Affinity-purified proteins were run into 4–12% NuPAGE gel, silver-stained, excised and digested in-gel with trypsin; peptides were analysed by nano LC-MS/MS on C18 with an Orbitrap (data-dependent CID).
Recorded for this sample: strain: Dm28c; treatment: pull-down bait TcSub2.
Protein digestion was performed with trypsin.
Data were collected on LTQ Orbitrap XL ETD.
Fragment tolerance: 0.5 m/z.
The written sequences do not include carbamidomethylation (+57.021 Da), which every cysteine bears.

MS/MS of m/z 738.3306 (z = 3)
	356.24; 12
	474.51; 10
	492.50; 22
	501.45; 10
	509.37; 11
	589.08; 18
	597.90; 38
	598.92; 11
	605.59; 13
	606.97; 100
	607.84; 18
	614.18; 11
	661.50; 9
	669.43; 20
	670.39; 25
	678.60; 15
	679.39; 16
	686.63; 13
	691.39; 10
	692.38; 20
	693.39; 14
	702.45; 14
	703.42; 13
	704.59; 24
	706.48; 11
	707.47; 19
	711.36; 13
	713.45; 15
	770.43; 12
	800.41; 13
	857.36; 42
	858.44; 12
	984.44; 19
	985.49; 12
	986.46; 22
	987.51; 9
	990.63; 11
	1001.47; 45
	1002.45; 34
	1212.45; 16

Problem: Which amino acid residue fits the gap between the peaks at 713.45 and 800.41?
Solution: The gap comes to 86.96. The residue that fits is serine (S), residue mass 87.03.

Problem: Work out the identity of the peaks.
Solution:
509.37  y4
669.43  y5
770.43  y6
857.36  y7
986.46  y8
1212.45  y10
606.97  y10^2
707.47  y12^2
713.45  b6
800.41  b7
1001.47  b9
501.45  b9^2
990.63  b17^2
597.90  y10-18^2
356.24  a3
984.44  y17-18^2 or b9-17
858.44  y7 isotope
987.51  y8 isotope
1002.45  b9 isotope

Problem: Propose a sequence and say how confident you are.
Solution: QVREEASSNPEESTCQFSK - 0.99

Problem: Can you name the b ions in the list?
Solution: b6, b7, b9 and b17.

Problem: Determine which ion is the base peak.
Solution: The identity of the m/z 606.97 peak is y10^2: the last 10 residues (PEESTCQFSK), charge 2+.

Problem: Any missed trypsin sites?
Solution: Missed sites: 1, after R3.

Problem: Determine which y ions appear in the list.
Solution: y4, y5, y6, y7, y8, y10 and y12.